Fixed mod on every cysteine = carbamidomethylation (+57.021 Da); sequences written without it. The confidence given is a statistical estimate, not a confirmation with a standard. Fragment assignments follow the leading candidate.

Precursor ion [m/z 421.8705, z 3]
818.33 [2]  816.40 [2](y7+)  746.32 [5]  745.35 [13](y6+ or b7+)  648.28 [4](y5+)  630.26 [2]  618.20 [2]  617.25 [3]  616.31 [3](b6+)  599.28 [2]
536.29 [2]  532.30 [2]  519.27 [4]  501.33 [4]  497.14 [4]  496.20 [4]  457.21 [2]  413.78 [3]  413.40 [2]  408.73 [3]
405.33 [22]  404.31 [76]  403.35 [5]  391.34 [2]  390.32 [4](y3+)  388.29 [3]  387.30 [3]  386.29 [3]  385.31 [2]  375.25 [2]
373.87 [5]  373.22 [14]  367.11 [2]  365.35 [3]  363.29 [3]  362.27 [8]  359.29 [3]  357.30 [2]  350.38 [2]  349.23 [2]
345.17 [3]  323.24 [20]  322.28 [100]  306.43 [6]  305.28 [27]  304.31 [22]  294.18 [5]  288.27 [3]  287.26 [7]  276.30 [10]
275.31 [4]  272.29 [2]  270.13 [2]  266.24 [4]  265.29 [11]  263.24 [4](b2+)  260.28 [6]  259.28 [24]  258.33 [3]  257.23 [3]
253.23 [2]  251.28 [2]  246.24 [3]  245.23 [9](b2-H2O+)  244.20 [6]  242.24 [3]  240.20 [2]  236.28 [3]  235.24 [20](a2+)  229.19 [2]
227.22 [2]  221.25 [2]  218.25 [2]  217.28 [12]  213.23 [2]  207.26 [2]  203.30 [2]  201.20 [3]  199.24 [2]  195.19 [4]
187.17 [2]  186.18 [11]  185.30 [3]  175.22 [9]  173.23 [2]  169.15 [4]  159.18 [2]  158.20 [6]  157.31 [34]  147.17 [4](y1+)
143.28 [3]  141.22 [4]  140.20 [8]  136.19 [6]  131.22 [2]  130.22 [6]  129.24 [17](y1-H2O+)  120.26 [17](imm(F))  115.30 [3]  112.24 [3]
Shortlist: {"DFANAPEESRK": "99%"}
Formula: C53H82N16O20 | Monoisotopic mass: 1262.5891 Da | Mass error: +0.4 ppm | Observed mass: 1262.590 Da

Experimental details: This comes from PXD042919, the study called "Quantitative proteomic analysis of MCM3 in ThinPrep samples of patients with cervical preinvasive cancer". Organism: Homo sapiens. Pilot clinical proteomics study testing whether proteins measured in residual ThinPrep cervical cytology samples (notably MCM3 and EVPL) can discriminate women with no lesion (NILM), ASC-US and low-grade lesion or worse (≥LSIL). These runs are the label-free DDA shotgun analyses of individual patient ThinPrep samples, measured in monthly batches on two Orbitrap instruments; targeted PRM was used for quantification. Experimental condition: material: cervical cytology cells (ThinPrep liquid-based sample); method: Orbitrap Fusion Lumos, DDA. The sample was digested using trypsin. Expect fragment mass errors of up to 0.5 m/z.